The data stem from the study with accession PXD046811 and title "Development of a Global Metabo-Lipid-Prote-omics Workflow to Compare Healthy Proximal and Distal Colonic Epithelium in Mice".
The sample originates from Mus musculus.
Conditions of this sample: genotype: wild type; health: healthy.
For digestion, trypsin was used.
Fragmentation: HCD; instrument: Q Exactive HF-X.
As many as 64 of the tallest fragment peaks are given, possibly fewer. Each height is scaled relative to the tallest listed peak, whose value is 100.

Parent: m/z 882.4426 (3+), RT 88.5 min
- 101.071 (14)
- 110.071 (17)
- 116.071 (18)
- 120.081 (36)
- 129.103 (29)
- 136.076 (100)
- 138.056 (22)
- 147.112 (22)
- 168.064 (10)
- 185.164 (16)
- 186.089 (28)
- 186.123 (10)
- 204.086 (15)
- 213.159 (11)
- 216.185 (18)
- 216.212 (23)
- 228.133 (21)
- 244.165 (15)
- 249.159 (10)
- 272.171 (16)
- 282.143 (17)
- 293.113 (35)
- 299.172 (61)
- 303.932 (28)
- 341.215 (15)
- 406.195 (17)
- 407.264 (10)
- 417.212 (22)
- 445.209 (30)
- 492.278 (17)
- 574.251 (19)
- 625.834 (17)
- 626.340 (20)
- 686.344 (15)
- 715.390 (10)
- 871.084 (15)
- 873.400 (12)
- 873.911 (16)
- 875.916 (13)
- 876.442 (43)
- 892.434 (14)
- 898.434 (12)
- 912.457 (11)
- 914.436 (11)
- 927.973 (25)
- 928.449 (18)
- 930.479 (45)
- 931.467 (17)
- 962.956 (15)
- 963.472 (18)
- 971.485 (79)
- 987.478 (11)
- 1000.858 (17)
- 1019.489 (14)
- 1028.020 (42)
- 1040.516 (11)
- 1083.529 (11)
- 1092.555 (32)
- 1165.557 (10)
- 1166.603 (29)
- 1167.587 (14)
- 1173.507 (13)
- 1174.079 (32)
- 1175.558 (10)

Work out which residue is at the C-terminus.
K (lysine).

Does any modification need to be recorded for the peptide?
No, there is none to report.

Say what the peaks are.
ion	m/z
imm. Y	136.076
y17²⁺	971.485
b3	299.172
y8	930.479
precursor-H2O³⁺	876.442
y18²⁺	1028.020
imm. F	120.081
int YE	293.113
y20²⁺	1174.079
y19²⁺	1092.555
b4-NH3	445.209
y1-H2O	129.103
y10	1166.603
b2	186.089
y16²⁺	927.973
y1	147.112
b5-NH3	574.251
imm. H	110.071
int LYE	406.195
b3-NH3	282.143
b6-H2O	686.344
y17-NH3²⁺	962.956
a1	101.071
y15²⁺	892.434
y19-H2O²⁺	1083.529
y8-H2O	912.457
y3	407.264
y6	715.390
y20-NH3²⁺	1165.557

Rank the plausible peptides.
1) QGLYELSANNFELHVSQGNHFIK: firm, 99%